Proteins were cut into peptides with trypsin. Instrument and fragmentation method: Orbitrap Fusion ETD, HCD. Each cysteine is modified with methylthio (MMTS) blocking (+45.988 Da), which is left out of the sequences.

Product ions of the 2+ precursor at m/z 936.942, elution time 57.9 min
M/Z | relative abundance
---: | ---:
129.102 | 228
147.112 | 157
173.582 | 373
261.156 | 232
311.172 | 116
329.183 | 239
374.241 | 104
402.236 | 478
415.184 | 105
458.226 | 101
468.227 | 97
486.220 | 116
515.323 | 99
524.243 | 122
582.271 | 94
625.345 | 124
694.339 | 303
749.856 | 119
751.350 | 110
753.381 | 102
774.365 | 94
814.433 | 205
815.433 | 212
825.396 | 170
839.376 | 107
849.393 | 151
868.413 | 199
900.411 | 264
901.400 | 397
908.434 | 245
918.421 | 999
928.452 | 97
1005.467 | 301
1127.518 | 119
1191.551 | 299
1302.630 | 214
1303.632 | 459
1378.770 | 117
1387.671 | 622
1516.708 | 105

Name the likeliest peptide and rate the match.
AN[Deamidated]GIEPVWHDESYLNK (confidence 0.95)

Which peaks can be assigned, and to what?
y(1)-H2O at 129.102; y(1) at 147.112; y(2) at 261.156; y(3) at 374.241; internal-N[Deamidated]GIE at 415.184; a(5) at 458.226; b(5) at 486.220; y(11) 2+ at 694.339; y(12)-H2O 2+ at 749.856; y(6) at 753.381; b(8) at 868.413; b(9) at 1005.467; y(9) at 1191.551; y(11) at 1387.671; y(12) at 1516.708

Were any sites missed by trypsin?
No missed sites.

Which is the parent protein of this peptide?
Histo-blood group ABO system transferase (Abo, P38649), residues 272 to 287.

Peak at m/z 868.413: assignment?
The ion b(8) gives the peak at m/z 868.413; it corresponds to the first 8 residues (ANGIEPVW), charge 1+.